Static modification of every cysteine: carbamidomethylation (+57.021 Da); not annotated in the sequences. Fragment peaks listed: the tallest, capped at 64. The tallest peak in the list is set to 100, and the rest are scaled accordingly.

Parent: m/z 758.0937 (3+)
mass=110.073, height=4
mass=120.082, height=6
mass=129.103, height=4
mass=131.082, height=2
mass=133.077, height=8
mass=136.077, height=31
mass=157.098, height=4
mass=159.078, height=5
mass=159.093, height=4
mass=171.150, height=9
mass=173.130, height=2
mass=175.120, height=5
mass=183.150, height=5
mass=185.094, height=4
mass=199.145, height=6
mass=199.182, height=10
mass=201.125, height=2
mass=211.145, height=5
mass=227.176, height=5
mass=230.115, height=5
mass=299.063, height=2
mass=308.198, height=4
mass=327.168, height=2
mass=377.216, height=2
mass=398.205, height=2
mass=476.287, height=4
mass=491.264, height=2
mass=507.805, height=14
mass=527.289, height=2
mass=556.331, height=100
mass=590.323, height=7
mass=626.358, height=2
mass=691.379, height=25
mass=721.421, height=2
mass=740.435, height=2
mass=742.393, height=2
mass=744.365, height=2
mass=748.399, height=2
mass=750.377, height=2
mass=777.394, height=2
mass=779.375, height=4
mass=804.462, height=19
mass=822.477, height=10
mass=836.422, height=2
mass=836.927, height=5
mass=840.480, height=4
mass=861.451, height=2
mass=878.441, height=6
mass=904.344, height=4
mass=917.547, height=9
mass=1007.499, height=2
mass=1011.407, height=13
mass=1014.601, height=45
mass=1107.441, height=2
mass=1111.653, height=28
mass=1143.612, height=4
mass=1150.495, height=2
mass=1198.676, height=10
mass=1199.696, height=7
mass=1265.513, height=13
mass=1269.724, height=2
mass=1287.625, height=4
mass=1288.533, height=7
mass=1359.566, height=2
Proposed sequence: VVGPSSVLTYASPPLITNVTTR - 0.99
Elemental formula: C102H170N26O32
Calculated monoisotopic mass: 2271.2474 Da
Bonds covered: 15 of 21
Species: Homo sapiens
Measured neutral mass: 2271.259 Da
Stretches of unproven order: G3-S6, L8-T9
Fragment assignments:
mass=110.073, height=4 = unknown
mass=120.082, height=6 = unknown
mass=129.103, height=4 = int VG-CO
mass=131.082, height=2 = int AS-CO
mass=133.077, height=8 = unknown
mass=136.077, height=31 = immonium Y
mass=157.098, height=4 = int VG
mass=159.078, height=5 = int AS
mass=159.093, height=4 = unknown
mass=171.150, height=9 = a2
mass=173.130, height=2 = int VT-CO
mass=175.120, height=5 = y1
mass=183.150, height=5 = int PL-CO
mass=185.094, height=4 = int PS
mass=199.145, height=6 = b2
mass=199.182, height=10 = int LI-CO
mass=201.125, height=2 = int VT
mass=211.145, height=5 = int PL
mass=227.176, height=5 = int LI
mass=230.115, height=5 = unknown
mass=299.063, height=2 = unknown
mass=308.198, height=4 = int PPL
mass=327.168, height=2 = unknown
mass=377.216, height=2 = y3
mass=398.205, height=2 = unknown
mass=476.287, height=4 = y4
mass=491.264, height=2 = unknown
mass=507.805, height=14 = y9++
mass=527.289, height=2 = b6
mass=556.331, height=100 = y10++
mass=590.323, height=7 = y5
mass=626.358, height=2 = b7
mass=691.379, height=25 = y6
mass=721.421, height=2 = b8-H2O
mass=740.435, height=2 = unknown
mass=742.393, height=2 = unknown
mass=744.365, height=2 = unknown
mass=748.399, height=2 = unknown
mass=750.377, height=2 = unknown
mass=777.394, height=2 = unknown
mass=779.375, height=4 = unknown
mass=804.462, height=19 = y7
mass=822.477, height=10 = b9-H2O
mass=836.422, height=2 = unknown
mass=836.927, height=5 = unknown
mass=840.480, height=4 = b9
mass=861.451, height=2 = unknown
mass=878.441, height=6 = unknown
mass=904.344, height=4 = unknown
mass=917.547, height=9 = y8
mass=1007.499, height=2 = unknown
mass=1011.407, height=13 = unknown
mass=1014.601, height=45 = y9
mass=1107.441, height=2 = unknown
mass=1111.653, height=28 = y10
mass=1143.612, height=4 = b12-H2O
mass=1150.495, height=2 = unknown
mass=1198.676, height=10 = y11
mass=1199.696, height=7 = unknown
mass=1265.513, height=13 = unknown
mass=1269.724, height=2 = y12
mass=1287.625, height=4 = unknown
mass=1288.533, height=7 = unknown
mass=1359.566, height=2 = unknown

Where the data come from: The sample was obtained from Homo sapiens. Fragmentation = HCD.